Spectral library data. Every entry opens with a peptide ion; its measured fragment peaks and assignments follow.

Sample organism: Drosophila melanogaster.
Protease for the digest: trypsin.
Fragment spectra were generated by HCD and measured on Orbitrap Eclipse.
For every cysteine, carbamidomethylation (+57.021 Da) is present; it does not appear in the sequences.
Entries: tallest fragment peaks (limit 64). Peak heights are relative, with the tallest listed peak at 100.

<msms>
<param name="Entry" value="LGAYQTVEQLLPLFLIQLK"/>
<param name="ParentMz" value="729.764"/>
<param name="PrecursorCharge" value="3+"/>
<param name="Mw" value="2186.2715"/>
<peakList>
  <Peak mz="1103.570" rel="2" annotation="b10"/>
  <Peak mz="990.485" rel="4" annotation="b9"/>
  <Peak mz="971.625" rel="13" annotation="y8"/>
  <Peak mz="874.574" rel="1" annotation="y7"/>
  <Peak mz="862.428" rel="1" annotation="b8"/>
  <Peak mz="761.490" rel="4" annotation="y6"/>
  <Peak mz="733.386" rel="1" annotation="b7"/>
  <Peak mz="715.375" rel="1" annotation="b7-H2O"/>
  <Peak mz="713.432" rel="3"/>
  <Peak mz="712.438" rel="2" annotation="internal PLFLIQ"/>
  <Peak mz="614.423" rel="1" annotation="y5"/>
  <Peak mz="584.380" rel="1" annotation="internal PLFLI"/>
  <Peak mz="533.272" rel="1" annotation="b5"/>
  <Peak mz="501.339" rel="1" annotation="y4"/>
  <Peak mz="486.318" rel="2" annotation="y8 2+"/>
  <Peak mz="471.296" rel="2" annotation="internal LPLF"/>
  <Peak mz="431.263" rel="1"/>
  <Peak mz="358.213" rel="2" annotation="internal PLF"/>
  <Peak mz="242.150" rel="1" annotation="b3"/>
  <Peak mz="227.200" rel="1"/>
  <Peak mz="217.107" rel="2"/>
  <Peak mz="215.164" rel="3"/>
  <Peak mz="211.144" rel="2"/>
  <Peak mz="183.149" rel="2"/>
  <Peak mz="177.112" rel="4"/>
  <Peak mz="173.081" rel="3"/>
  <Peak mz="171.138" rel="100"/>
</peakList>
</msms>
Assignment confidence: confident, 99%

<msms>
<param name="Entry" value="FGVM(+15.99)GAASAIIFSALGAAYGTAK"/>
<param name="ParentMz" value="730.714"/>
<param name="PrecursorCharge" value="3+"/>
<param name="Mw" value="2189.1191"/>
<peakList>
  <Peak mz="1269.678" rel="4" annotation="y13"/>
  <Peak mz="1233.702" rel="3"/>
  <Peak mz="1156.596" rel="20" annotation="y12"/>
  <Peak mz="1138.590" rel="4" annotation="y12-H2O"/>
  <Peak mz="1034.532" rel="23" annotation="b11"/>
  <Peak mz="1016.524" rel="3" annotation="b11-H2O"/>
  <Peak mz="1009.529" rel="30" annotation="y11"/>
  <Peak mz="942.590" rel="3"/>
  <Peak mz="935.534" rel="4"/>
  <Peak mz="921.448" rel="71" annotation="b10"/>
  <Peak mz="903.438" rel="11" annotation="b10-H2O"/>
  <Peak mz="893.453" rel="6" annotation="a10"/>
  <Peak mz="857.451" rel="3" annotation="b10-CH4SO"/>
  <Peak mz="851.460" rel="38" annotation="y9"/>
  <Peak mz="808.364" rel="39" annotation="b9"/>
  <Peak mz="790.354" rel="15" annotation="b9-H2O"/>
  <Peak mz="744.364" rel="3" annotation="b9-CH4SO"/>
  <Peak mz="738.377" rel="100" annotation="y8"/>
  <Peak mz="737.327" rel="4" annotation="b8"/>
  <Peak mz="720.370" rel="5" annotation="y8-H2O"/>
  <Peak mz="719.318" rel="9" annotation="b8-H2O"/>
  <Peak mz="681.356" rel="19" annotation="y7"/>
  <Peak mz="661.332" rel="5"/>
  <Peak mz="650.295" rel="7" annotation="b7"/>
  <Peak mz="634.820" rel="4"/>
  <Peak mz="625.815" rel="6"/>
  <Peak mz="610.319" rel="14" annotation="y6"/>
  <Peak mz="591.806" rel="3"/>
  <Peak mz="591.304" rel="3"/>
  <Peak mz="579.260" rel="5" annotation="b6"/>
  <Peak mz="574.262" rel="4"/>
  <Peak mz="539.282" rel="22" annotation="y5"/>
  <Peak mz="517.770" rel="21"/>
  <Peak mz="503.226" rel="5"/>
  <Peak mz="461.228" rel="19"/>
  <Peak mz="451.200" rel="4" annotation="b4"/>
  <Peak mz="404.685" rel="3"/>
  <Peak mz="395.681" rel="4"/>
  <Peak mz="377.157" rel="3"/>
  <Peak mz="376.219" rel="17" annotation="y4"/>
  <Peak mz="358.209" rel="3" annotation="y4-H2O"/>
  <Peak mz="348.190" rel="3" annotation="internal IFS"/>
  <Peak mz="330.181" rel="21" annotation="internal IFS-H2O"/>
  <Peak mz="319.198" rel="9" annotation="y3"/>
  <Peak mz="306.145" rel="4" annotation="internal FSA"/>
  <Peak mz="288.134" rel="6" annotation="internal FSA-H2O"/>
  <Peak mz="261.159" rel="5" annotation="internal IF"/>
  <Peak mz="242.149" rel="5" annotation="internal ALG"/>
  <Peak mz="235.107" rel="4" annotation="internal FS"/>
  <Peak mz="233.165" rel="3" annotation="internal IF-CO"/>
  <Peak mz="228.134" rel="4"/>
  <Peak mz="227.200" rel="3"/>
  <Peak mz="227.175" rel="5" annotation="internal II"/>
  <Peak mz="226.119" rel="3"/>
  <Peak mz="226.082" rel="5"/>
  <Peak mz="218.150" rel="7" annotation="y2"/>
  <Peak mz="217.097" rel="9" annotation="internal FS-H2O"/>
  <Peak mz="207.112" rel="3" annotation="internal FS-CO"/>
  <Peak mz="201.123" rel="4" annotation="y2-NH3"/>
  <Peak mz="199.180" rel="5" annotation="internal II-CO"/>
  <Peak mz="197.153" rel="4"/>
  <Peak mz="171.112" rel="3" annotation="internal LG"/>
  <Peak mz="159.092" rel="3"/>
  <Peak mz="157.133" rel="3"/>
</peakList>
</msms>
Assignment confidence: confident, 99%